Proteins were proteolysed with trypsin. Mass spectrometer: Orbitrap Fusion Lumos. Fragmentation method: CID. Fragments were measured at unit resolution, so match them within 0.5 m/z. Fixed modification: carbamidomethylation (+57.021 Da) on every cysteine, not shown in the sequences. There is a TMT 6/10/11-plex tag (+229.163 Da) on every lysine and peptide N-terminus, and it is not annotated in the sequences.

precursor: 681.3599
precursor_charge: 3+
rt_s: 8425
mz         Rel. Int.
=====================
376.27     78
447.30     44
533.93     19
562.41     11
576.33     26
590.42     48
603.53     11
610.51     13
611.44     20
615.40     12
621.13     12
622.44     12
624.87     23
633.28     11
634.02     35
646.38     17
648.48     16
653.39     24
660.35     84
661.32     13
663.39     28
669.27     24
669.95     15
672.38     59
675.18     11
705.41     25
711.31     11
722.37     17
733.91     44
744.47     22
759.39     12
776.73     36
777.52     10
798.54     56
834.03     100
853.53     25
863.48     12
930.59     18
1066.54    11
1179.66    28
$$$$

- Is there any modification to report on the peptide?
  Negative.

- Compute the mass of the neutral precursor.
  Mass (neutral) 2041.058 Da, computed as (m/z − 1.00728) × 3.

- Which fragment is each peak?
  376.27 is y1, 447.30 is y2, 576.33 is y3, 705.41 is y4, 863.48 is y6, 722.37 is b4, 1066.54 is b7, 533.93 is b7²⁺, 1179.66 is b8, 590.42 is b8²⁺, 634.02 is b9²⁺, 669.27 is b10²⁺, 733.91 is b11²⁺, 798.54 is b12²⁺, 834.03 is b13²⁺, 759.39 is y5-NH3, 624.87 is b9-H2O²⁺

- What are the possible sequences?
  TDLYSQEISAEEAK
Confidence: firm, 99%

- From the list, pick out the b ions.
  b4, b7, b8, b9, b10, b11, b12 and b13.